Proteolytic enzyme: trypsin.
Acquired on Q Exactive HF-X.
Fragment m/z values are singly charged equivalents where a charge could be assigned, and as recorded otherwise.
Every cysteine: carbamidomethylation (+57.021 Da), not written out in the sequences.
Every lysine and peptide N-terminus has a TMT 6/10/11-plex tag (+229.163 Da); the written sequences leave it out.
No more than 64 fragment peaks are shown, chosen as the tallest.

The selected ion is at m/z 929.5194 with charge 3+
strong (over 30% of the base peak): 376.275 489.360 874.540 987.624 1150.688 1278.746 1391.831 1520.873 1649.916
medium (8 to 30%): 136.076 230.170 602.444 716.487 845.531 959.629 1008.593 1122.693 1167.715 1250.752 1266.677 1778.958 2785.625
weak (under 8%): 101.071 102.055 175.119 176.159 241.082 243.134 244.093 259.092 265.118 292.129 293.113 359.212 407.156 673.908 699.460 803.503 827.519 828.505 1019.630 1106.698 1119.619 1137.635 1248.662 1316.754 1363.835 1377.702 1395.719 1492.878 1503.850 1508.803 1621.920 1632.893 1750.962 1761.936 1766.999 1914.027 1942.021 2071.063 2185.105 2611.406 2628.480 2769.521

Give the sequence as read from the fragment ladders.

With a charge of 3+, the precursor at m/z 929.5194 amounts to 2785.536 Da as a neutral molecule.

y series | from C-terminus | start H2O + H+ (19.018):
y1 376.275: +357.257 = K(+229.16)
y2 489.360: +113.085 = L/I
y3 602.444: +113.084 = L/I
y4 716.487: +114.043 = N
y5 845.531: +129.044 = E
y6 1008.593: +163.062 = Y
y7 1137.635: +129.042 = E
y8 1266.677: +129.042 = E
y9 1395.719: +129.042 = E
y10 1508.803: +113.084 = L/I
Difference between MH+ and the last y ion: 1277.74 = a gap, left open

In the b series, reading runs from the N-terminus and begins at a proton (1.007):
b1 359.212: +358.205 = E with the terminal +229.16
b3 803.503: +444.291 = a gap (could be K(+229.16) + S, in either order)
b4 874.540: +71.037 = A
b5 987.624: +113.084 = L/I
b6 1150.688: +163.064 = Y
b7 1278.746: +128.058 = Q
b8 1391.831: +113.085 = L/I
b9 1520.873: +129.042 = E
b10 1649.916: +129.043 = E
b11 1778.958: +129.042 = E
b12 1942.021: +163.063 = Y
b13 2071.063: +129.042 = E
b14 2185.105: +114.042 = N
Remainder from the last b ion to MH+ minus water: 583.43 = a gap, left open

These singly charged ions give only part of the sequence: E{444.291}ALYQLEEEYENLLK. Each L may be isoleucine.

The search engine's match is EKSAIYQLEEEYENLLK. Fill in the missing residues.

- K(+229.16)S: calculated 444.290, observed 444.291
Whole peptide: calculated 2785.536 Da, measured 2785.536.

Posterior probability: 0.99
Ion assignments: {"immonium Q": 101.071, "immonium E": 102.055, "immonium Y": 136.076, "whole tag": 230.170, "EE-H2O internal": 241.082, "LE internal": 243.134, "EN internal": 244.093, "EE internal": 259.092, "EY-CO internal": 265.118, "YQ internal": 292.129, "EY internal": 293.113, "b1": 359.212, "y1": 376.275, "YEN internal": 407.156, "y2": 489.360, "y3": 602.444, "y4-NH3": 699.460, "y4": 716.487, "b3": 803.503, "y5-H2O": 827.519, "y5-NH3": 828.505, "y5": 845.531, "b4": 874.540, "a5": 959.629, "b5": 987.624, "y6": 1008.593, "y7-H2O": 1119.619, "a6": 1122.693, "y7": 1137.635, "b6": 1150.688, "y8-H2O": 1248.662, "a7": 1250.752, "y8": 1266.677, "b7": 1278.746, "a8": 1363.835, "y9-H2O": 1377.702, "b8": 1391.831, "y9": 1395.719, "a9": 1492.878, "b9-NH3": 1503.850, "y10": 1508.803, "b9": 1520.873, "a10": 1621.920, "b10-NH3": 1632.893, "b10": 1649.916, "a11": 1750.962, "b11-NH3": 1761.936, "b11": 1778.958, "a12": 1914.027, "b12": 1942.021, "b13": 2071.063, "b14": 2185.105}